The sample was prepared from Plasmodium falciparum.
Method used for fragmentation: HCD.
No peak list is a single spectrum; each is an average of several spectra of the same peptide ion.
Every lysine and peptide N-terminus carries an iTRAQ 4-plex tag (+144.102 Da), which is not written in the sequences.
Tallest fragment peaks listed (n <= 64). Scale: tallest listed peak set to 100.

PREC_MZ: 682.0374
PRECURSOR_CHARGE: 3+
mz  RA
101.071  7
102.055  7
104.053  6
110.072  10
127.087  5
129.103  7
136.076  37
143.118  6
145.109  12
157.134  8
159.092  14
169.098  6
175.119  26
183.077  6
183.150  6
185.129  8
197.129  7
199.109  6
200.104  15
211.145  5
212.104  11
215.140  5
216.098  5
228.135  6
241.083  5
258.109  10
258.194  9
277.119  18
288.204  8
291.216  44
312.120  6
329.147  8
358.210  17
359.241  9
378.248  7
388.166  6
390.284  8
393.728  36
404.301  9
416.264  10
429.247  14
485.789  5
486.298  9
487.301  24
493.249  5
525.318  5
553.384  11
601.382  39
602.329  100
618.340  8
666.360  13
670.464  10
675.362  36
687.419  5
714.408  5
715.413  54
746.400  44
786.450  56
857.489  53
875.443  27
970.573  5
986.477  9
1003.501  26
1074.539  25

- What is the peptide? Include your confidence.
  ISAADIAAIAQEAGMQAIR
Match probability: 99%

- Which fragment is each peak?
  immonium Q (101.071) | immonium E (102.055) | immonium M (104.053) | whole tag (145.109) | int IA-28 (157.134) | y1 (175.119) | int IA (185.129) | int AQ (200.104) | int QE (258.109) | b1 (258.194) | y2 (288.204) | int AQE (329.147) | y3 (359.241) | int AGMQ (388.166) | b3 (416.264) | b4 (487.301) | y9-18^2 (493.249) | b5 (602.329) | y5 (618.340) | y6 (675.362) | a6 (687.419) | b6 (715.413) | y7 (746.400) | b7 (786.450) | b8 (857.489) | y8 (875.443) | b9 (970.573) | y9-17 (986.477) | y9 (1003.501) | y10 (1074.539)

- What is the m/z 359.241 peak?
  The ion observed at m/z 359.241 is y3. It represents the last 3 residues (AIR), charge 1+.

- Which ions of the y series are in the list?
  y1, y2, y3, y5, y6, y7, y8, y9 and y10.